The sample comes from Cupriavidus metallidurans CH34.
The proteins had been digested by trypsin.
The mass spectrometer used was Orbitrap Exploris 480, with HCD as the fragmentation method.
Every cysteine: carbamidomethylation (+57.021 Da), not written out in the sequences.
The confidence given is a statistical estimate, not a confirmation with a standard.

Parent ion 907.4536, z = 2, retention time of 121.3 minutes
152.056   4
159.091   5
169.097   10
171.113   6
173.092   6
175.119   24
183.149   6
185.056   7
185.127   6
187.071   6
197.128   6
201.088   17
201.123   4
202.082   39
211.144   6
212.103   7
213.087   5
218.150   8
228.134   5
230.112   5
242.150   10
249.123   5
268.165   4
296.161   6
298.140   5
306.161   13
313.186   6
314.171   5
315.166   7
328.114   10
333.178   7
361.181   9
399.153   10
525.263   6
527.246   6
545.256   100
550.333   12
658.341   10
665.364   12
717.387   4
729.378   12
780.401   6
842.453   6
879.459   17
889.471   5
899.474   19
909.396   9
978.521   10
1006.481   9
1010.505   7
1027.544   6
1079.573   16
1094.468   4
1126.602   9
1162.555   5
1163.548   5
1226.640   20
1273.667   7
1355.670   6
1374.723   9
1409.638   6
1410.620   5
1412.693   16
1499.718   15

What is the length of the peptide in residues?
It has 16 residues.

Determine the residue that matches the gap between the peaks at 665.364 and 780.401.
With a residue mass of 115.027, asparagine (N) with deamidation matches the gap of 115.037.

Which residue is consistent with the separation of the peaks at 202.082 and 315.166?
Taking the difference yields 113.084, in agreement with leucine or isoleucine (L/I), residue mass 113.084.

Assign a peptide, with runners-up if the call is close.
1) SNLSGEFTVVN(deam)DYLVR - near certain

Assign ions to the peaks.
y1	175.119
b2-NH3	185.056
b2	202.082
b3-NH3	298.140
internal VVN(deam)	314.171
b3	315.166
y4	550.333
y5	665.364
y6	780.401
y7	879.459
y8	978.521
y9	1079.573
y10	1226.640
y11	1355.670
b13-H2O	1409.638
b13-NH3	1410.620
y12	1412.693
y13	1499.718

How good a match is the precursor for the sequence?
theoretical_mz=907.4520; error=+1.8 ppm.

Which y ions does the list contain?
y1, y4, y5, y6, y7, y8, y9, y10, y11, y12 and y13.

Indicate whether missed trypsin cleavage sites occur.
Zero missed sites.

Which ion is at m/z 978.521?
m/z: 978.521 | Ion: y8 | Description: the last 8 residues (VVNDYLVR), charge 1+